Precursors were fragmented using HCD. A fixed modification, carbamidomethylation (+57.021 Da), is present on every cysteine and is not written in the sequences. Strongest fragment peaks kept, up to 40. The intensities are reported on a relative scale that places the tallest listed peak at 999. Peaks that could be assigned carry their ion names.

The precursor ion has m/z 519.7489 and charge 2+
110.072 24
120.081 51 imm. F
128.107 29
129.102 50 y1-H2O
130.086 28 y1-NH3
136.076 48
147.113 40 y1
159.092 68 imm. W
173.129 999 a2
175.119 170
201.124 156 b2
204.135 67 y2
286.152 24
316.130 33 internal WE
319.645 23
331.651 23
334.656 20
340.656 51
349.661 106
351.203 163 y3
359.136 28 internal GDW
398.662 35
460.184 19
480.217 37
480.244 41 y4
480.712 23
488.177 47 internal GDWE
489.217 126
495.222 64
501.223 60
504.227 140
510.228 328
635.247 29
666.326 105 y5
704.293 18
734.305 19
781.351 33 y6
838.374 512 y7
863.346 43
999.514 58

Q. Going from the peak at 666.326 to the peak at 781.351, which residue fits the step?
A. Gap: 115.025 | Match: aspartate (D) | Residue mass: 115.027

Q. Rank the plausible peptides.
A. SLGDWEFGK (99%)

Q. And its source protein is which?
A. 182 kDa tankyrase-1-binding protein (TNKS1BP1, Q9C0C2), residues 882 to 890.

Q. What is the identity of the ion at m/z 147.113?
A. m/z 147.113 is assigned as y1, that is, the last residue (K), charge 1+.

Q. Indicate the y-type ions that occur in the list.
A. y1, y2, y3, y4, y5, y6 and y7.

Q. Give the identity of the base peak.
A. m/z 173.129 is assigned as a2, that is, the first 2 residues (SL), charge 1+, minus CO.